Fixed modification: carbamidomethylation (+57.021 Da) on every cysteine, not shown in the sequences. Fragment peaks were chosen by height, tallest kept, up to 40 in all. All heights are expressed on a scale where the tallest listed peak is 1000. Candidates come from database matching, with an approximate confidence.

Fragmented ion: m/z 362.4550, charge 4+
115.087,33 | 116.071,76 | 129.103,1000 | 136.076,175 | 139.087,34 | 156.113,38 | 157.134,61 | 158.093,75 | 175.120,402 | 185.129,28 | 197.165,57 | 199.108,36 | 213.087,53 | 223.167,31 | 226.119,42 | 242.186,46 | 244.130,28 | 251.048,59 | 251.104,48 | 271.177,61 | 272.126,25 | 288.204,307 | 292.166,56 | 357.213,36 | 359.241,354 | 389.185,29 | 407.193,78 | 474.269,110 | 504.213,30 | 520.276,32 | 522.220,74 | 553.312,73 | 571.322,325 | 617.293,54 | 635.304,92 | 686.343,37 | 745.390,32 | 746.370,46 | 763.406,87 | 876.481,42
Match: IKIDYKDPDALR
Certainty: 98%
Modified residues: none
Theoretical neutral mass: 1445.7878 Da
Share of listed intensity explained: 57%
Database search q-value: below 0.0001
Source protein: Small ribosomal subunit protein bS18 (rpsR, A0A0B7GW71)
Residues: 47-58
Order taken from the database: I1-K2, I3-K6
Ions assigned: Y immonium (136.076), int(AL-CO) (157.134), y1-NH3 (158.093), y1 (175.120), int(AL) (185.129), int(DP) (213.087), b2 (242.186), int(KD) (244.130), y2-NH3 (271.177), y2 (288.204), int(YK) (292.166), int(KID) (357.213), y3 (359.241), int(DYK) (407.193), y4 (474.269), int(KIDY) (520.276), int(DYKD) (522.220), y5-H2O (553.312), y5 (571.322), y6 (686.343), b7 (876.481)

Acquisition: Experimental condition: material: cell pellet. Digestion was done with trypsin. Spectra were acquired on Q Exactive.